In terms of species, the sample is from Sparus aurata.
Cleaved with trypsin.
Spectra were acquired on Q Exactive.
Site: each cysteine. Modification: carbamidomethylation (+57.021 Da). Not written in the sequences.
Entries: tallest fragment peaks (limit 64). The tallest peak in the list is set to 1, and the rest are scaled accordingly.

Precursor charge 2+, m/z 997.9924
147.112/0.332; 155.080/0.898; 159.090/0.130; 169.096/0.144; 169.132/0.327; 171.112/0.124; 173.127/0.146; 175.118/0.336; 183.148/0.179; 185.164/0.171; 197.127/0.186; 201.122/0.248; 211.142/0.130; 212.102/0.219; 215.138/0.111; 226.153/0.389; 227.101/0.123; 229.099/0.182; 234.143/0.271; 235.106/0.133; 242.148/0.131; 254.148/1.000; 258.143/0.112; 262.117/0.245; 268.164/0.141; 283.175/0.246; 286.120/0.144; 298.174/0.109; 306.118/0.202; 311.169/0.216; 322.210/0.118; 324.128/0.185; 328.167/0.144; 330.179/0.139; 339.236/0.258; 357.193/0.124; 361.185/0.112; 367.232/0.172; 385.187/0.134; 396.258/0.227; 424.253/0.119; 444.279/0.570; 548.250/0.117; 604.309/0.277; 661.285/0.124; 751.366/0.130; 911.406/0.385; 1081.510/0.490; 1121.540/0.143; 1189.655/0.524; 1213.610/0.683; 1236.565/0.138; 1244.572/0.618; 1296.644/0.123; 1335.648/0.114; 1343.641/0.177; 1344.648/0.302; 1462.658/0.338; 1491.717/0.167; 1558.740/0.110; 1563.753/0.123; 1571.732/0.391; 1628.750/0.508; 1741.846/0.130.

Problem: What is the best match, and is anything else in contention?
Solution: GPVLGPMVYGICFCPISK
How sure: 0.90

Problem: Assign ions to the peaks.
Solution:
147.112,y1
155.080,b2
169.132,int PV-CO
171.112,int LG
173.127,int IS-CO
183.148,int PI-CO
197.127,int PV
201.122,int IS
211.142,int PI
226.153,a3
229.099,int PM
234.143,y2
254.148,b3
268.164,int LGP
286.120,int GPM
298.174,int PIS
328.167,int PMV
339.236,a4
367.232,b4
385.187,int GPMV
396.258,a5
424.253,b5
444.279,y4
548.250,int PMVYG
604.309,y5
911.406,y7
1081.510,y9
1244.572,y10
1343.641,y11
1571.732,y13
1628.750,y14
1741.846,y15

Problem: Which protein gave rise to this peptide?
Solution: Ribonuclease (RNASEH2A, A0A671YHT2), residues 39 to 56.